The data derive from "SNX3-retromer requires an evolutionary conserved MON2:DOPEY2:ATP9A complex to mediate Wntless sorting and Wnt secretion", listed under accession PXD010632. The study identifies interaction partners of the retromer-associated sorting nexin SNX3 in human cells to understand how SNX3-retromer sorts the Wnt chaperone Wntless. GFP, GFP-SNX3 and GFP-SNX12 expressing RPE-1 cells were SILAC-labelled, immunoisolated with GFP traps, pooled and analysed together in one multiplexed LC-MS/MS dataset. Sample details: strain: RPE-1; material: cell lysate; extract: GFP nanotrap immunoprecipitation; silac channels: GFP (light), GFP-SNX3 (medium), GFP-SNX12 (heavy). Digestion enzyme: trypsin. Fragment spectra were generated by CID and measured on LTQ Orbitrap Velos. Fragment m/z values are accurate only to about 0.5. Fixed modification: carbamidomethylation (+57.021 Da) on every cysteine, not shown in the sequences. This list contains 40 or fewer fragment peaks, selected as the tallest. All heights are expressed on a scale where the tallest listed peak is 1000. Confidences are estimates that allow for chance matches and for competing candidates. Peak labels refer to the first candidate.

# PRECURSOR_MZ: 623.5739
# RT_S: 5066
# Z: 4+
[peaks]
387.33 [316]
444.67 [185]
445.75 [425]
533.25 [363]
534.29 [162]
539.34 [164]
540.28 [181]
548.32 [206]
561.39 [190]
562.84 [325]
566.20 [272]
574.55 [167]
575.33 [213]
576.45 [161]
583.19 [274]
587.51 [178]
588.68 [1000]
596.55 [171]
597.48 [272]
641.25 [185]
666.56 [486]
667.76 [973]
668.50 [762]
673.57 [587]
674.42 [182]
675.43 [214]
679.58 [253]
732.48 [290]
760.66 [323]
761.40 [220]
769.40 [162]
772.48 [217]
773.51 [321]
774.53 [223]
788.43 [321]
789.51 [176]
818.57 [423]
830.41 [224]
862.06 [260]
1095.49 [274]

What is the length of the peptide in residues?
23 amino acid residues.

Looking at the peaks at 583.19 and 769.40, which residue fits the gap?
Observed difference: 186.21. Matching residue: tryptophan (W). Residue mass: 186.08.

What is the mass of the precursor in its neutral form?
The expression (m/z − 1.00728) × 4 evaluates to 2490.266 Da.

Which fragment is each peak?
y5 at 533.25; y8 at 830.41; y10++ at 562.84; y12++ at 667.76; y12+++ at 445.75; y13++ at 732.48; y15++ at 818.57; y16++ at 862.06; y16+++ at 575.33; b6 at 583.19; b7 at 769.40; b6-NH3 at 566.20; b13-H2O++ at 675.43; y5 M+1 at 534.29

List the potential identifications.
GLANVQWSGDEPLQR(+10)PVTPGGHR(+10) 99%

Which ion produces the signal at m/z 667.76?
The ion y12++ gives the peak at m/z 667.76; it corresponds to the last 12 residues (PLQRPVTPGGHR), charge 2+.

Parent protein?
LisH domain-containing protein ARMC9 (ARMC9, Q7Z3E5), residues 638 to 660.